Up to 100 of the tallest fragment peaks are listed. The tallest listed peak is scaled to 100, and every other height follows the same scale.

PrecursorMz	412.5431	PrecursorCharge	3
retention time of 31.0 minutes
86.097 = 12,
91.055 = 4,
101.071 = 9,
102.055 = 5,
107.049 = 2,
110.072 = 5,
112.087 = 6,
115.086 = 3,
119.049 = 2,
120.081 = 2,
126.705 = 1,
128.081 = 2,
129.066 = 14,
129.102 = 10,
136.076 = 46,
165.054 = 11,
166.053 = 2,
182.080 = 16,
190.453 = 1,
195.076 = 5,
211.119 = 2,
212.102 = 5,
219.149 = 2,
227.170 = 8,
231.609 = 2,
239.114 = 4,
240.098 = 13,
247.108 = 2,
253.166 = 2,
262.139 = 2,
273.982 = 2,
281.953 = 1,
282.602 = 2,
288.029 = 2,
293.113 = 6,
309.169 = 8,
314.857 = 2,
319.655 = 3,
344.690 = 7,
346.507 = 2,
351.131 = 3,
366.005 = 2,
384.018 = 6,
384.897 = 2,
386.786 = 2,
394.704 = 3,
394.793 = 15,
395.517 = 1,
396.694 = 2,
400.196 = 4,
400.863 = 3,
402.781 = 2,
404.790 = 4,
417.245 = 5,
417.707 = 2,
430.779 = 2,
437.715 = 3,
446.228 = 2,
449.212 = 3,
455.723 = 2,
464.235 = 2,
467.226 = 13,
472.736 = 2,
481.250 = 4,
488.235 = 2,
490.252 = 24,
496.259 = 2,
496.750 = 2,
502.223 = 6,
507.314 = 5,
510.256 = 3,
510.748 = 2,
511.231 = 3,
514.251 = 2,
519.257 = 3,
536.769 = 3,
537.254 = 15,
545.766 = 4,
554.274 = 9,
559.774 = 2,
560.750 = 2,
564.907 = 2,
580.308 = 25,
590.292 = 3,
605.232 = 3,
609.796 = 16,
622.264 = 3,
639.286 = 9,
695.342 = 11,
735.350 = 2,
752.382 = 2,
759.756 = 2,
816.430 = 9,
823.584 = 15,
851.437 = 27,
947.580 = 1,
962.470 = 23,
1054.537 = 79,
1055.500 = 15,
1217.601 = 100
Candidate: QQQRDLREY - 0.99
PTMs: none
Chemical formula: C51H82N18O18
Precursor mass error: +1.6 ppm
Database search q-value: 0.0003
Protein match: Ubiquitin carboxyl-terminal hydrolase 48 (USP48, Q86UV5)
Position in protein: 851-859
Taxon: Homo sapiens
Neutral mass: 1234.607 Da
Order not shown by the fragments: R7-E8
Ion assignments: 182.080 [y1]; 467.226 [y3]; 580.308 [y4]; 695.342 [y5]; 851.437 [y6]; 490.252 [y7++]; 554.274 [y8++]; 1054.537 [b8]; 293.113 [y2-H2O]; 449.212 [y3-H2O]; 417.707 [y6-NH3++]; 962.470 [y7-NH3]; 481.250 [y7-H2O++]; 545.766 [y8-NH3++]; 239.114 [b2-H2O]; 240.098 [b2-NH3]; 262.139 [b4-H2O++]; 639.286 [b5-NH3]; 319.655 [b5-H2O++]; 519.257 [b8-NH3++]; 101.071 [a1]; 400.196 [internal-QRD]; 86.097 [immonium L/I]; 102.055 [immonium E]; 112.087 [immonium R-NH3]; 136.076 [immonium Y]

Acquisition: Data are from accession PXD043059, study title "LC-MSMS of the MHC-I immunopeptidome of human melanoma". Sample species: Homo sapiens. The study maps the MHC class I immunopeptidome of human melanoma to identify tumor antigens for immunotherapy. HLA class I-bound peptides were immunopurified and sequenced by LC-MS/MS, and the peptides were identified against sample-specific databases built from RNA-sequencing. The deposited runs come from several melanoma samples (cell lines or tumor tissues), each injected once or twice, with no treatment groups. Sample details: extract: MHC class I immunoprecipitated peptides. The peptides were measured without protease digestion. Acquisition instrument: orbitrap.